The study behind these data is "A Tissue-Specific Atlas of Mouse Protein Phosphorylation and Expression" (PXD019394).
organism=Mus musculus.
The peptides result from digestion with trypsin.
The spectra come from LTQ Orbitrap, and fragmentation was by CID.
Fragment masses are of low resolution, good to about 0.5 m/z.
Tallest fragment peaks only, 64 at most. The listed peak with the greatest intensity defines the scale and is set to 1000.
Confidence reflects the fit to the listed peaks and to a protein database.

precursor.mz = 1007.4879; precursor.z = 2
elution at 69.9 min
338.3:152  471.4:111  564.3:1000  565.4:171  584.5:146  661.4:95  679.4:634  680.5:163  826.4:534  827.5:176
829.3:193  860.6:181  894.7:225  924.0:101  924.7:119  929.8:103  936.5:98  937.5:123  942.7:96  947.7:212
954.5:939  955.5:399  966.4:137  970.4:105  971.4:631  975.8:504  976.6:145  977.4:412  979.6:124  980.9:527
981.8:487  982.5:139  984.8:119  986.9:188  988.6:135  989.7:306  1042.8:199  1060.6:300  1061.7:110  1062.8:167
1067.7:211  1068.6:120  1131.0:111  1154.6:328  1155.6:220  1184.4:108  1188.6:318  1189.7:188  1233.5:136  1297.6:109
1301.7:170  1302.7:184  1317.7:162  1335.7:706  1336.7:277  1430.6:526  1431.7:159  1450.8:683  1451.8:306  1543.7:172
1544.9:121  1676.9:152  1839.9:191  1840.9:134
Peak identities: 338.3 -> y2 +YR; 564.3 -> y4 +PE; 679.4 -> y5 +D; 826.4 -> y6 +M[Oxidation]; 954.5 -> y7 +Q; 1067.7 -> y8 +L; 1154.6 -> y9 +S; 1301.7 -> y10 +M[Oxidation]; 1430.6 -> y11 +E; 1543.7 -> y12 +I; 829.3 -> y13(2+) +L; 894.7 -> y14(2+) +M; 471.4 -> b4; 584.5 -> b5 +I; 860.6 -> b7 +EM[Oxidation]; 947.7 -> b8 +S; 1060.6 -> b9 +L; 1188.6 -> b10 +Q; 1335.7 -> b11 +M[Oxidation]; 1450.8 -> b12 +D; 1676.9 -> b14 +PE; 1839.9 -> b15 +Y; 661.4 -> y5-H2O; 936.5 -> y7-H2O; 937.5 -> y7-NH3; 1317.7 -> b11-H2O; 565.4 -> y4 M+1; 680.5 -> y5 M+1; 827.5 -> y6 M+1; 955.5 -> y7 M+1; 1061.7 -> b9 M+1; 1068.6 -> y8 M+1; 1155.6 -> y9 M+1; 1189.7 -> b10 M+1; 1336.7 -> b11 M+1; 1431.7 -> y11 M+1; 1451.8 -> b12 M+1; 1544.9 -> y12 M+1; 1840.9 -> b15 M+1
Match: LLMLIEM[Oxidation]SLQM[Oxidation]DPEYR [high]
Modifications: oxidation on M7 and oxidation on M11 | Formula: C87H144N20O28S3 | Calculated monoisotopic mass: 2012.9621 Da | Precursor mass error: -0.4 ppm | Explained intensity: 67% | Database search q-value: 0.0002 | Taxon: Mus musculus | Order not fixed by the main ion series: P13-E14